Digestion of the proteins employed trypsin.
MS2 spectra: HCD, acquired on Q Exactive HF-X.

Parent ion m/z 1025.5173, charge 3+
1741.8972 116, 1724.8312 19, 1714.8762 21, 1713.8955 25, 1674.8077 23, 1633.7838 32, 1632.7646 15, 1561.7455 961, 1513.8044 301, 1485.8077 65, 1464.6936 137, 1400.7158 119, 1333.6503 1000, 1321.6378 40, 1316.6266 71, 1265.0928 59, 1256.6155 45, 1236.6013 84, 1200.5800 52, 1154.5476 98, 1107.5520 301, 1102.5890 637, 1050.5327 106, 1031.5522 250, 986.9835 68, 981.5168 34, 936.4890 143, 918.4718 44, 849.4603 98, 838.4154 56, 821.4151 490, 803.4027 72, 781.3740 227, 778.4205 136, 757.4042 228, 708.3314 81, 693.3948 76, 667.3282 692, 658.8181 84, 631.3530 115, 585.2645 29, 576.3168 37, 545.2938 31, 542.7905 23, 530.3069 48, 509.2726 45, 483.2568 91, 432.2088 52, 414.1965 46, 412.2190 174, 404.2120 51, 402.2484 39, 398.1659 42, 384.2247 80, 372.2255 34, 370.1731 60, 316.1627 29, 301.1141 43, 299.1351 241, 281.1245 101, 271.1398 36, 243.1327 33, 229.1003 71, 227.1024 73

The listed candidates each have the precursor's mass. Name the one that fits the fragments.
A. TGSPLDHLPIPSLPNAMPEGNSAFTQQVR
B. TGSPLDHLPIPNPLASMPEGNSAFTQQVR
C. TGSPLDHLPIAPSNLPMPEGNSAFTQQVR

C

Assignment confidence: firm, 99%
Interpreted peaks: {"y12": 1333.65, "y14": 1561.75, "y12²⁺": 667.33, "b11": 1102.59, "b8": 821.42, "y10": 1107.55, "b15": 1513.80, "b10": 1031.55, "int PSN": 299.14, "b15²⁺": 757.40, "y14²⁺": 781.37, "int PSNL": 412.22, "y8": 936.49, "y13": 1464.69, "y6": 778.42, "b14": 1400.72, "b17": 1741.90, "y5": 631.35, "y9": 1050.53, "int PSN-H2O": 281.12, "y7": 849.46, "y12-NH3²⁺": 658.82, "y11": 1236.60, "b7": 708.33, "int PE": 227.10, "b8-H2O": 803.40, "int PM": 229.10, "y12-NH3": 1316.63, "y18²⁺": 986.98, "a15": 1485.81, "int APSN": 370.17, "y4": 530.31, "int PSNLP": 509.27, "b9": 918.47, "int EGN": 301.11, "int PEGN": 398.17, "y3": 402.25, "int PLDHL": 576.32, "a17": 1713.90, "b11-H2O²⁺": 542.79}